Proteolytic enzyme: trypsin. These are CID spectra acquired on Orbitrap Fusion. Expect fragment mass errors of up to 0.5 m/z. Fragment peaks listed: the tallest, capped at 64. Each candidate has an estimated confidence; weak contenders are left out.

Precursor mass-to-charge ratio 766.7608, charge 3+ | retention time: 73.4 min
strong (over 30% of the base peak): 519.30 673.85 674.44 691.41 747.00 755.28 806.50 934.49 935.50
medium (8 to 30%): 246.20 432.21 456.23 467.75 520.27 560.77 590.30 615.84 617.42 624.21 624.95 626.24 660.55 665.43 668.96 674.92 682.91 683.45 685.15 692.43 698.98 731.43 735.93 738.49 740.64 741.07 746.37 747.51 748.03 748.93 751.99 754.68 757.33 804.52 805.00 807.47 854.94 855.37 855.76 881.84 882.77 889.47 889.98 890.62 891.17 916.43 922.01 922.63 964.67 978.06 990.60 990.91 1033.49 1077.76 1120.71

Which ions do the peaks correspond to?
y9: 934.49
y8: 806.50
y9 iso1: 935.50
y5: 519.30
b13-H2O 2+: 673.85
y7: 691.41
b14 2+: 747.00
y6: 590.30
b17 2+: 890.62
y8 iso1: 807.47
b15 2+: 804.52
y4: 432.21
y5 iso1: 520.27
y9-H2O: 916.43
b13 2+: 682.91
y7 iso1: 692.43
b16 2+: 854.94
y18 2+: 922.01
y9 2+: 467.75
y11 2+: 560.77
y11: 1120.71
b10: 1077.76
y10: 1033.49
b9: 964.67
y2: 246.20
b4: 456.23

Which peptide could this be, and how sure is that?
IDLNPIKGLLTSVQDTASSVAR
Est. probability: 99%

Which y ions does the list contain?
y2, y4, y5, y6, y7, y8, y9, y10, y11 and y18.

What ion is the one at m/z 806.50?
m/z 806.50 is identified as y8, representing the last 8 residues (DTASSVAR), charge 1+.

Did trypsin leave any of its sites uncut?
1 altogether: after K7.